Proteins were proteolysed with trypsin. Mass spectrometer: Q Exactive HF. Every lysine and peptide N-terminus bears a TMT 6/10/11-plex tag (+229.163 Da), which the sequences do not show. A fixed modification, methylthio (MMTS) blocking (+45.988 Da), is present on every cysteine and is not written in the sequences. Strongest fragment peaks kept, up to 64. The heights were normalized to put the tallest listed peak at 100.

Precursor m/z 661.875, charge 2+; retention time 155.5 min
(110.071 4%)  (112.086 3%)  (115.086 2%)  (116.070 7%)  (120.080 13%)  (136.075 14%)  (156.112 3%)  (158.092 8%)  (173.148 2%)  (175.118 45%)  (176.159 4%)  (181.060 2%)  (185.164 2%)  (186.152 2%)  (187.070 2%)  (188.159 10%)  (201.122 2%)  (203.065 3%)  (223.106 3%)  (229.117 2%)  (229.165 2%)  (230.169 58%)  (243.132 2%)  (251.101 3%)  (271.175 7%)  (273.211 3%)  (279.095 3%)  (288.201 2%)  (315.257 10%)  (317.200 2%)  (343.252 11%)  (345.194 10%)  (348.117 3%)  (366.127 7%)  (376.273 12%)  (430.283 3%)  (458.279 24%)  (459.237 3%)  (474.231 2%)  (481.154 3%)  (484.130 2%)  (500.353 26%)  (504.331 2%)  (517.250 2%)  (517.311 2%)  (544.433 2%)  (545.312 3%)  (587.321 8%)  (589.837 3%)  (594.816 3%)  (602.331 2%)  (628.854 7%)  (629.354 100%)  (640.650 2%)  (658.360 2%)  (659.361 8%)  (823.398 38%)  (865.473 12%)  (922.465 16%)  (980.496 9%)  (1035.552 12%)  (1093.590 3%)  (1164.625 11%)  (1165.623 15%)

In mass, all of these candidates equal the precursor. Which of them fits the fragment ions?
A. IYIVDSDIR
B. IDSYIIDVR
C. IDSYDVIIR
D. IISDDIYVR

The answer is C. Matched fragment ions of the b and y series: 5 for A, 6 for B, 11 for C and 3 for D.

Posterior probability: 99%
Interpreted peaks:
112.09: imm R-NH3
136.08: imm Y
158.09: y1-NH3
175.12: y1
203.07: int. DS
223.11: int. SY-CO
230.17: cleaved tag
251.10: int. SY
271.18: y2-NH3
279.10: int. YD
288.20: y2
315.26: a1
343.25: b1
348.12: int. DSY-H2O
366.13: int. DSY
430.28: a2
458.28: b2
481.15: int. DSYD
500.35: y4
517.31: a3
545.31: b3
823.40: b5
865.47: y7
922.47: b6
980.50: y8
1035.55: b7